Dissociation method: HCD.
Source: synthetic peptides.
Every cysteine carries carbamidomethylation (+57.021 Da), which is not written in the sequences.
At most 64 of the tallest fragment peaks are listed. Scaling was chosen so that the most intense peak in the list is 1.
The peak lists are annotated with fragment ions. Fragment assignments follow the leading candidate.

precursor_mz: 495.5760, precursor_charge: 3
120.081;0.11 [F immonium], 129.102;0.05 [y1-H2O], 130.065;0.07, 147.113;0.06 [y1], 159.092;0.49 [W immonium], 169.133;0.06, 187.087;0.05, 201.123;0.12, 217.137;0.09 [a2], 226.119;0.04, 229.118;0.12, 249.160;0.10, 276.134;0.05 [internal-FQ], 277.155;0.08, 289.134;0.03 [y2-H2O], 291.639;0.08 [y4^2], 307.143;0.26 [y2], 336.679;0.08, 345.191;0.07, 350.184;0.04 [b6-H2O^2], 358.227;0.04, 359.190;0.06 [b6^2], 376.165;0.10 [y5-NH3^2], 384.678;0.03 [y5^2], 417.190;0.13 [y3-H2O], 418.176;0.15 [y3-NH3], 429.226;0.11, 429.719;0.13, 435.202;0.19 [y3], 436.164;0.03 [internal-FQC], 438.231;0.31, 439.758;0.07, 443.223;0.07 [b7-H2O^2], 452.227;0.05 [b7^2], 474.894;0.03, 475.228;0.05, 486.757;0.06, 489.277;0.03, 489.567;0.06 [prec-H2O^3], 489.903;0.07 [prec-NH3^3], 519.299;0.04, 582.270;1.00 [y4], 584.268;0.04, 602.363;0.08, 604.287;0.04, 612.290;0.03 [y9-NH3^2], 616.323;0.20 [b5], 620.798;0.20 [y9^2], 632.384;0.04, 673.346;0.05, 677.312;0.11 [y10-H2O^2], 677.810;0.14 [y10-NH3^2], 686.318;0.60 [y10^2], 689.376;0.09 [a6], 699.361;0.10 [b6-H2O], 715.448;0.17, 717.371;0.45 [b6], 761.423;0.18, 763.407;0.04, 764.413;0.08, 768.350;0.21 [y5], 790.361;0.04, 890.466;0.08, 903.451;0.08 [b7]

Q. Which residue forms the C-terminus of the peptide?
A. That is lysine (K).

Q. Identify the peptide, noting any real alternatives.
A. IMRTNTWFQCK (99%)